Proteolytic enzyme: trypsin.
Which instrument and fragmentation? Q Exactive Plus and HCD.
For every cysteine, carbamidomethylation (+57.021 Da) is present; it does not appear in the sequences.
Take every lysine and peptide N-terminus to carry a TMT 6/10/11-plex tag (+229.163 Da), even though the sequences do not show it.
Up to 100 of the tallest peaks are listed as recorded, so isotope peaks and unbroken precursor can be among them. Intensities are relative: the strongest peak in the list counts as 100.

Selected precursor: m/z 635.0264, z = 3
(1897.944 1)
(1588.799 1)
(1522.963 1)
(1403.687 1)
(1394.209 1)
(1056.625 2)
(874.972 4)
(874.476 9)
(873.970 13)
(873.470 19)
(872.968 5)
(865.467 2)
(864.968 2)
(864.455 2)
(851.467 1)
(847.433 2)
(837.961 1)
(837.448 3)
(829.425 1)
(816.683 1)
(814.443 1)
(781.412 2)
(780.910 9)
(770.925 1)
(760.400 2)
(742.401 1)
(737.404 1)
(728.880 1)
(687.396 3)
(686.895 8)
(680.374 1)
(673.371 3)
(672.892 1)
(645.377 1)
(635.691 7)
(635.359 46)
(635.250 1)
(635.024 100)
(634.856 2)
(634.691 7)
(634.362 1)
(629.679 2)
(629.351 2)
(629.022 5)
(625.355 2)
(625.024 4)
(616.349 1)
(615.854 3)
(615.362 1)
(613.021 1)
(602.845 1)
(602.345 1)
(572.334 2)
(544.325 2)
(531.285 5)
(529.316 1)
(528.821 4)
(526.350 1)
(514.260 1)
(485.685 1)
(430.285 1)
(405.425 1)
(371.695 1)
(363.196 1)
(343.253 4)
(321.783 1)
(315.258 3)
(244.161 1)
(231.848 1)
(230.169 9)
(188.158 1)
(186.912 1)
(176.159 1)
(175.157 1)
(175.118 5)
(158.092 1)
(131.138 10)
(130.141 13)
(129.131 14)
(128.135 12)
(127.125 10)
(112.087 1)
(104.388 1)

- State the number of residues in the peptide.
  It contains 14 residues.

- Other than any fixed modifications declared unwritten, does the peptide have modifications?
  No, nothing to report.

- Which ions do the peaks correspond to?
  635.024: p+++; 635.359: p+++ M+1; 129.131: reporter ion; 130.141: reporter ion; 128.135: reporter ion; 127.125: reporter ion; 131.138: reporter ion; 780.910: y13++; 230.169: whole tag; 686.895: b9++; 635.691: p+++ M+2; 629.022: p-H2O+++; 531.285: y5; 175.118: y1; 528.821: y8++; 343.253: b1; 615.854: y10++; 673.371: b4; 315.258: a1; 687.396: b9++ M+1; 1056.625: y8; 864.968: b13++; 629.351: p-H2O+++ M+1; 847.433: b6; 544.325: b3; 760.400: b5; 781.412: y13++ M+1; 629.679: p-H2O+++ M+2; 572.334: y9++; 865.467: b13++ M+1; 829.425: b6-H2O; 526.350: internal PAK; 514.260: y5-NH3; 112.087: immonium R-NH3; 158.092: y1-NH3; 645.377: a4; 430.285: b2; 680.374: y11++; 363.196: y3; 742.401: b5-H2O; 770.925: b11++; 728.880: y12-NH3++; 737.404: y12++; 814.443: b12++

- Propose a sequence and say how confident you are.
  ISNESSPAKPASTR (0.99)

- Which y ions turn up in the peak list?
  y1, y3, y5, y8, y9, y10, y11, y12 and y13.